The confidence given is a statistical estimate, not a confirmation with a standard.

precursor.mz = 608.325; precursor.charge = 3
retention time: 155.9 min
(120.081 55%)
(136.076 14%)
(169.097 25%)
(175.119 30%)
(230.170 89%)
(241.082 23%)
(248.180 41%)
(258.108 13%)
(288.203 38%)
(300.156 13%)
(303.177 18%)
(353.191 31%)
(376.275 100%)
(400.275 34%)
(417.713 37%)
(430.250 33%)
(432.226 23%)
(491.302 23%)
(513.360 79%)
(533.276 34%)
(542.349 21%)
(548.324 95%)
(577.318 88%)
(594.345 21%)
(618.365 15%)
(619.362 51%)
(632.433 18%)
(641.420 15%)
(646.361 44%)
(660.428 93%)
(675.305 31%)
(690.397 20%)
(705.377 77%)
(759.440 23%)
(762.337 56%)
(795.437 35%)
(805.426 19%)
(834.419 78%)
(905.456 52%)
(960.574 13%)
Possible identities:
* (tmt)-T(fo)AFQEALDAAGDK(tmt)	90%
Molecular formula: C74[13C]8H129N17[15N]2O27 | Share of listed intensity explained: 50% | Bond coverage: 11 of 12 | From protein: Thioredoxin (TXN, P10599) | Protein positions: 9-21 | Neutral mass: 1821.953 Da
Matched peaks: 120.081 is immonium F, 230.170 is intact tag, 258.108 is internal QE, 300.156 is internal ALD, 376.275 is y1, 430.250 is b2, 491.302 is y2, 548.324 is y3, 577.318 is b3, 619.362 is y4, 690.397 is y5, 705.377 is b4, 805.426 is y6, 834.419 is b5, 905.456 is b6

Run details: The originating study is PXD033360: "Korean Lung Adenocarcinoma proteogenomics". Sample origin: Homo sapiens. Recorded for this sample: material: lung tissue; clinical group: never-smoker lung adenocarcinoma without EGFR or ALK alteration; extract: tryptic peptides, high-pH reversed-phase fraction, global proteome; fraction: 14. The proteins were cleaved with trypsin. Spectra were acquired by HCD fragmentation; the instrument was Q Exactive.